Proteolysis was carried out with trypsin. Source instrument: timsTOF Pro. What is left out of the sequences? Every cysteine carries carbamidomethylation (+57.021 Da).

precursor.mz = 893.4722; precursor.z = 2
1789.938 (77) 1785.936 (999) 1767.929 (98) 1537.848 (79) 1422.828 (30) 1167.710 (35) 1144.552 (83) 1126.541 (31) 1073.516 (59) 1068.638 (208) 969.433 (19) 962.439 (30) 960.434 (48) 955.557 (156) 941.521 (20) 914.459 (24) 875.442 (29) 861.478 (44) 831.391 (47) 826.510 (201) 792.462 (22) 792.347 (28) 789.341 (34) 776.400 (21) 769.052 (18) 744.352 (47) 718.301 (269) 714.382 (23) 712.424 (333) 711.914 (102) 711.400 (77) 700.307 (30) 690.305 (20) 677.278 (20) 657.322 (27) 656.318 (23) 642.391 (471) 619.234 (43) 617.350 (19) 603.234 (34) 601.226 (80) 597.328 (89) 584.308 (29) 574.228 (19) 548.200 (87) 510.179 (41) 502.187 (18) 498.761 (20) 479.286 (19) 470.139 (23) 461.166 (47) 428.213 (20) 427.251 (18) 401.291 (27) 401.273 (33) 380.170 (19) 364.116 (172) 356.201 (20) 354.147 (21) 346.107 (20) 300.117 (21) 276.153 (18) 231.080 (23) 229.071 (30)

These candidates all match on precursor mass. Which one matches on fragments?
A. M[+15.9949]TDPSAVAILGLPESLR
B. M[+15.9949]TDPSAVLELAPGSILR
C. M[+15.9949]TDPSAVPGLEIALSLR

Option: B; peptide: M[+15.9949]TDPSAVLELAPGSILR.

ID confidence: firm, 99%
Interpreted peaks: 1785.936: precursor+, 642.391: y6+, 718.301: b7+, 1068.638: y10+, 826.510: y8+, 364.116: b3+, 955.557: y9+, 711.914: y14++, 548.200: b5+, 1144.552: b11+, 601.226: b6-H2O+, 1537.848: y15+, 1073.516: b10+, 960.434: b9+, 461.166: b4+, 831.391: b8+, 861.478: precursor-CH4SO++, 619.234: b6+, 1167.710: y11+, 1126.541: b11-H2O+, 700.307: b7-H2O+, 1422.828: y14+, 401.291: y3+, 231.080: b2-H2O+, 300.117: b3-CH4SO+, 346.107: b3-H2O+, 427.251: int LELA